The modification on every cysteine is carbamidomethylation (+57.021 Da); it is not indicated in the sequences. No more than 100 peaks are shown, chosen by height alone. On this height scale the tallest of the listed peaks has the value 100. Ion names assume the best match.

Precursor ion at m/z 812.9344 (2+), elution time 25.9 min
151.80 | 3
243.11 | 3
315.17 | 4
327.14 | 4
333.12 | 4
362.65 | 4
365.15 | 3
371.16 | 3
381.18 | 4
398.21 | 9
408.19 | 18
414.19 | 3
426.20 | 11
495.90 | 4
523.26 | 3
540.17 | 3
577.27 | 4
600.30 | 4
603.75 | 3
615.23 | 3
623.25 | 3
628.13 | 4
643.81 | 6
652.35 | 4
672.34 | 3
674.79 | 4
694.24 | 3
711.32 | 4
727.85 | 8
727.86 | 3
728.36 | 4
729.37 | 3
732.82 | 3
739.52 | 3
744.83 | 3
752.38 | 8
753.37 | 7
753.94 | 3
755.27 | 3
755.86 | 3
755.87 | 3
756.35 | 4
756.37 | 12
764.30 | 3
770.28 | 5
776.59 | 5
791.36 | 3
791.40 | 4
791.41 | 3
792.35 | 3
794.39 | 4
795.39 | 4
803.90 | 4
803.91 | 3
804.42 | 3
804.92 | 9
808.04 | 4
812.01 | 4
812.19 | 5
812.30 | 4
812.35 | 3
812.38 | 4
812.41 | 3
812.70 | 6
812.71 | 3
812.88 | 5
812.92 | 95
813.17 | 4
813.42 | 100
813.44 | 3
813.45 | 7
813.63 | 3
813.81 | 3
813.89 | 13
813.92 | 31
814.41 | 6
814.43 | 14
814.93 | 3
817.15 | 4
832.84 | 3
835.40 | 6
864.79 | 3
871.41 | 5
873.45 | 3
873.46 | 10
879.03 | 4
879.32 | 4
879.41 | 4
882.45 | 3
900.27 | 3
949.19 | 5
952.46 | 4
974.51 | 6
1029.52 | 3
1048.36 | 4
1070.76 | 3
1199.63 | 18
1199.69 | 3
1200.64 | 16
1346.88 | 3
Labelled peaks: 873.46 (y8) | 974.51 (y9 +T) | 1199.63 (y11 +PQ) | 600.30 (y11^2) | 643.81 (y12^2 +S) | 727.85 (y14^2 +PA) | 756.37 (y15^2 +G) | 426.20 (b5) | 523.26 (b6 +P) | 752.38 (b8 +QT) | 408.19 (b5-H2O) | 398.21 (a5) | 623.25 (a7) | 803.90 (precursor-H2O^2) | 804.92 (precursor-NH3^2)
Assignment: LGPASPQTPTVSSLNR
Match confidence: very strong
Lower-ranked matches: none in contention
Monoisotopic mass: 1623.8580 Da
Error: -2.3 ppm
Matched intensity: 18%

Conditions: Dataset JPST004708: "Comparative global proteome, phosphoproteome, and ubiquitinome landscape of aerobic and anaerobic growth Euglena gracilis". This sample is of Euglena gracilis origin. The sample: strain: NIES-48; material: cells; treatment: anaerobic (sealed, dark, no shaking, 2 days); medium: nitrogen-free modified Cramer-Myers medium pH 3.5; extract: K-epsilon-GG ubiquitin remnant peptide enrichment; method: timsTOF HT, 60 min gradient, DDA. The peptides result from digestion with trypsin. MS2 resolution: low (0.5 m/z tolerance).